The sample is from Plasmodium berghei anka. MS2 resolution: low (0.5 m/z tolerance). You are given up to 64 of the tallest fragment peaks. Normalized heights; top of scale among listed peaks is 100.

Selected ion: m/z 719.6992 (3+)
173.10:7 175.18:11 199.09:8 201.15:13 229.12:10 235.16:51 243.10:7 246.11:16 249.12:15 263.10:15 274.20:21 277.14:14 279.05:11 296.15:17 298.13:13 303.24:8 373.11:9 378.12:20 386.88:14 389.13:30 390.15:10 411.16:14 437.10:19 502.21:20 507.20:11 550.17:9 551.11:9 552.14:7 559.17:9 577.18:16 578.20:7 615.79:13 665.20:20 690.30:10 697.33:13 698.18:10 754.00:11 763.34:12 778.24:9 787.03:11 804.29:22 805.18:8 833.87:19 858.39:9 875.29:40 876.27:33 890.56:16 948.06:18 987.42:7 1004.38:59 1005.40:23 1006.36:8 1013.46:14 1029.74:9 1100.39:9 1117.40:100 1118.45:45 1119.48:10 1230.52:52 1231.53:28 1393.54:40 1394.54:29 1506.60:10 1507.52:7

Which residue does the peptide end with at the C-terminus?
The residue is arginine (R).

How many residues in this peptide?
It contains 17 residues.

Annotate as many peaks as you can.
303.24 -> y2 +KR, 577.18 -> y4 +C(cam)N, 690.30 -> y5 +I, 804.29 -> y6 +N, 875.29 -> y7 +A, 1004.38 -> y8 +E, 1117.40 -> y9 +L, 373.11 -> y9 3+, 1230.52 -> y10 +I, 615.79 -> y10 2+, 411.16 -> y10 3+, 1393.54 -> y11 +Y, 697.33 -> y11 2+, 1506.60 -> y12 +L, 754.00 -> y12 2+, 833.87 -> y13 2+ +C(cam), 890.56 -> y14 2+ +L, 948.06 -> y15 2+ +D, 1029.74 -> y16 2+ +Y, 263.10 -> b2 +VY, 378.12 -> b3 +D, 858.39 -> y7-NH3, 987.42 -> y8-NH3, 1100.39 -> y9-NH3, 235.16 -> a2, 550.17 -> y9-H2O 2+ or y13-H2O 3+, 559.17 -> y9 2+ or y4-H2O, 578.20 -> y4 isotope, 805.18 -> y6 isotope, 1005.40 -> y8 isotope, 1118.45 -> y9 isotope, 1231.53 -> y10 isotope, 1394.54 -> y11 isotope, 1507.52 -> y12 isotope

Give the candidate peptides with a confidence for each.
1. VYDLC(cam)LYILEANIC(cam)NKR (99%)

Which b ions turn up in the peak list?
b2 and b3.